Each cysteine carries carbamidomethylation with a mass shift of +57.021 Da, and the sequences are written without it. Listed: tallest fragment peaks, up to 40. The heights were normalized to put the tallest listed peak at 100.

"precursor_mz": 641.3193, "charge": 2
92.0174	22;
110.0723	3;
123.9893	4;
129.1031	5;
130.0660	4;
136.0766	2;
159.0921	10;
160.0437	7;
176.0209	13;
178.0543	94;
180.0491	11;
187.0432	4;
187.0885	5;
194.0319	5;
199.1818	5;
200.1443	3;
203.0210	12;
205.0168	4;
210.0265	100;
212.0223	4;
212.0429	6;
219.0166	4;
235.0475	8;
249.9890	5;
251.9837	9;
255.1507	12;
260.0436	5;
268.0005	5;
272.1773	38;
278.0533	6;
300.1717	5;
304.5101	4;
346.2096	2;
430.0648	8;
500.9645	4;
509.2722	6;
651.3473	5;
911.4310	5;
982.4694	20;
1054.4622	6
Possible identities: {"WIAEMAAYQAK": "99%"}
Chemical formula: C59H88N14O16S; Mass error: +1.3 ppm; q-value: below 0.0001
Annotation: 346.2096 y3, 509.2722 y4, 651.3473 y6, 911.4310 y8, 982.4694 y9, 300.1717 b2, 129.1031 y1-H2O, 272.1773 a2, 136.0766 imm Y, 159.0921 imm W

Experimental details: Protease: trypsin. Spectra were acquired on Q Exactive.